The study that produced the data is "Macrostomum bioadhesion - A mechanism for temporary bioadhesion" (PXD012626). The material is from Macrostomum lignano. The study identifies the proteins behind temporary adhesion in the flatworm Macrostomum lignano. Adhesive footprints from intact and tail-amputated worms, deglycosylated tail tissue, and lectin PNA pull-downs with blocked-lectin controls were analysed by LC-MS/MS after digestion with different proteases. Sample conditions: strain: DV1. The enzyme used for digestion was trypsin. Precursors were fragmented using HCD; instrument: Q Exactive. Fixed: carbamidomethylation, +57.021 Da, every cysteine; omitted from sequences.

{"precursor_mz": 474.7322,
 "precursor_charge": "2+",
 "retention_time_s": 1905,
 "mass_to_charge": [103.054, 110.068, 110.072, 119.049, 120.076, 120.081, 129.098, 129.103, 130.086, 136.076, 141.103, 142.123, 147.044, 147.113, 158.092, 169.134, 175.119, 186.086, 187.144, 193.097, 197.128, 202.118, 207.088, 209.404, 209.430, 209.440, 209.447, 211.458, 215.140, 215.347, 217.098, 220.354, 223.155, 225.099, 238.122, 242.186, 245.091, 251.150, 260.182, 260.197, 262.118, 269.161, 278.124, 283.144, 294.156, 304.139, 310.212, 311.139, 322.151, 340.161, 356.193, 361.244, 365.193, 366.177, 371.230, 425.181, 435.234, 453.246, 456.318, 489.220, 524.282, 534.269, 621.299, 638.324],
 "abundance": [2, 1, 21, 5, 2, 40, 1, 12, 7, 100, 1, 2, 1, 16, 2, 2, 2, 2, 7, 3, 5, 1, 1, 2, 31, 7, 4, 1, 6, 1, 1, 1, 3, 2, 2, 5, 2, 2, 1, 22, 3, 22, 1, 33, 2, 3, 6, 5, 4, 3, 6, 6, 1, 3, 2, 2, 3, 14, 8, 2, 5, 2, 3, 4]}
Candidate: YFNAPSHI
Assignment confidence: 98%
PTMs: none
Explained intensity: 58%
Cleavages seen: 5 of 7
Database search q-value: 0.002
Residues the ladder does not order: Y1-F2, H7-I8
Ion assignments: imm(H) at 110.072, imm(F) at 120.081, imm(Y) at 136.076, internal NA-CO at 158.092, internal NA at 186.086, internal SH-H2O at 207.088, internal SH at 225.099, y2-H2O at 251.150, internal FN at 262.118, y2 at 269.161, a2 at 283.144, internal PSH-H2O at 304.139, b2 at 311.139, internal PSH at 322.151, y3 at 356.193, b3 at 425.181, y4-H2O at 435.234, y4 at 453.246, y5 at 524.282, y6-NH3 at 621.299, y6 at 638.324